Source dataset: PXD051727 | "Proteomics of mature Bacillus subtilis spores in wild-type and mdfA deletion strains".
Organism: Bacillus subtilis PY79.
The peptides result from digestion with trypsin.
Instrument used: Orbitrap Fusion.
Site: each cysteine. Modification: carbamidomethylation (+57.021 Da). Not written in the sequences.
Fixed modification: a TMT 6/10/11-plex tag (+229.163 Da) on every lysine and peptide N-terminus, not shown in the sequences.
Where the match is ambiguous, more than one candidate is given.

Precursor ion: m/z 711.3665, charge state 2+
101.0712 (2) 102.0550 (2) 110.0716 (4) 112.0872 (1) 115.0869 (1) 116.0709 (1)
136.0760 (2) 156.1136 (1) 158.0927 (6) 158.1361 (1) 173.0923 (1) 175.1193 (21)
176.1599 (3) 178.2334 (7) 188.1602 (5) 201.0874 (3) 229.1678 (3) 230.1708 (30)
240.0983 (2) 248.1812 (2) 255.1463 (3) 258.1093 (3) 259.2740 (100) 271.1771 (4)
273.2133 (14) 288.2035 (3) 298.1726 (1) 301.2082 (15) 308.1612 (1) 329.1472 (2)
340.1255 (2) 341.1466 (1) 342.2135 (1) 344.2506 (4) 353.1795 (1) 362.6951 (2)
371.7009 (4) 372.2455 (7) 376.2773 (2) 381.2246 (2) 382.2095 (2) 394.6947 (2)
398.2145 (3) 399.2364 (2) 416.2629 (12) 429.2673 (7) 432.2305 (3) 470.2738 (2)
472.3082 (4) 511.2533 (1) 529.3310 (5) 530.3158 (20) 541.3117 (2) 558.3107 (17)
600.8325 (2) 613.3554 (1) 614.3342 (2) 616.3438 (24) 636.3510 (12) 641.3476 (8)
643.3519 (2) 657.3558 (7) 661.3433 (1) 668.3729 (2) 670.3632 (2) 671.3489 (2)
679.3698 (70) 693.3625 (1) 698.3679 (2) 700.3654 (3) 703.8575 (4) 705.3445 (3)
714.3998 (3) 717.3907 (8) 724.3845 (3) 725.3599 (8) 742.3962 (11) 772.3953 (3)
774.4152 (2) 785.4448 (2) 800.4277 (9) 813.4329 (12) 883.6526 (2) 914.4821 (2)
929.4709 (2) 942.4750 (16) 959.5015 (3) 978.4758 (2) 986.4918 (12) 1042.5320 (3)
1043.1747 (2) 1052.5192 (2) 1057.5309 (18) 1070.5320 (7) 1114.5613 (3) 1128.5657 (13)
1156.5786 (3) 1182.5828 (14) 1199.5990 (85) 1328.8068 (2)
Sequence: AAGEM[Oxidation]TAEQLR
Reliability: 99%
Explained intensity: 49%
Precursor neutral mass: 1420.718 Da
Assignments:
* 101.0712 = immonium Q
* 102.0550 = immonium E
* 112.0872 = immonium R-NH3
* 158.0927 = y1-NH3
* 175.1193 = y1
* 230.1708 = intact tag
* 271.1771 = y2-NH3
* 273.2133 = a1
* 288.2035 = y2
* 301.2082 = b1
* 344.2506 = a2
* 372.2455 = b2
* 399.2364 = y3-NH3
* 416.2629 = y3
* 429.2673 = b3
* 530.3158 = a4
* 558.3107 = b4
* 616.3438 = y5
* 641.3476 = b5-CH4SO
* 679.3698 = parent-CH4SO(2+)
* 700.3654 = y6-NH3
* 705.3445 = b5
* 717.3907 = y6
* 742.3962 = b6-CH4SO
* 800.4277 = y7-CH4SO
* 813.4329 = b7-CH4SO
* 929.4709 = y8-CH4SO
* 942.4750 = b8-CH4SO
* 986.4918 = y9-CH4SO
* 1057.5309 = y10-CH4SO
* 1070.5320 = b9-CH4SO